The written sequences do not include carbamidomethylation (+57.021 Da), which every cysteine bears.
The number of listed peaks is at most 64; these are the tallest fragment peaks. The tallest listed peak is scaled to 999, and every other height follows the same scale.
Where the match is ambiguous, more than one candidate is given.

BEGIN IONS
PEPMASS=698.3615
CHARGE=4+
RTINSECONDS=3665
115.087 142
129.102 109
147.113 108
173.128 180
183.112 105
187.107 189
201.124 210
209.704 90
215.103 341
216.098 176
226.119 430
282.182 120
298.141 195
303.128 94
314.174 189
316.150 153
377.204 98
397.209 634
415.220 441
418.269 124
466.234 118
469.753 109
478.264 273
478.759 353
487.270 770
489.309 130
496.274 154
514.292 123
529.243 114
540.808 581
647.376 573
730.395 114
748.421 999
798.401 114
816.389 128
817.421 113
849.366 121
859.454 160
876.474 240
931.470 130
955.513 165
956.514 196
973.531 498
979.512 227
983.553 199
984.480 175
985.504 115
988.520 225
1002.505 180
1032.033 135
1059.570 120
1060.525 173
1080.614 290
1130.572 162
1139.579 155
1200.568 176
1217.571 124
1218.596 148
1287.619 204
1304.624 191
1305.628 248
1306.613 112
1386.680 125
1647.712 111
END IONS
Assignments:
y1: 147.113
y4: 418.269
y5: 489.309
y7: 647.376
y8: 748.421
y9: 876.474
y10: 973.531
y10^2: 487.270
y27^3: 859.454
b2: 215.103
b3: 314.174
b4: 415.220
b5: 514.292
y1-18: 129.102
y4-17^2: 201.124
y8-18: 730.395
y10-18: 955.513
y10-17: 956.514
y10-18^2: 478.264
y10-17^2: 478.759
y21-17^2: 979.512
y24-17^2: 1130.572
b4-18: 397.209
b5-18: 496.274
b8-18: 798.401
a2: 187.107
int SQ: 216.098
int PQ: 226.119
int DVT-18: 298.141
int DVT: 316.150
Possible sequences:
* VDVTVSQSPAGPHSPLSASPQTGTAASLK [0.90]
PTMs: none; Formula: C119H196N34O43; Precursor error: -1.0 ppm; Intensity explained: 61%; Backbone bonds with an ion: 11 of 28; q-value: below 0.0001; From protein: Alveolin domain containing intermediate filament IMC3 (ALV3, A0A125YIN2); Position in protein: 325-353

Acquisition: The origin of the sample is Toxoplasma gondii ME49. Sample details: strain: ME49; extract: in-gel tryptic digest. The sample was digested using trypsin. Spectra were acquired on Orbitrap Eclipse.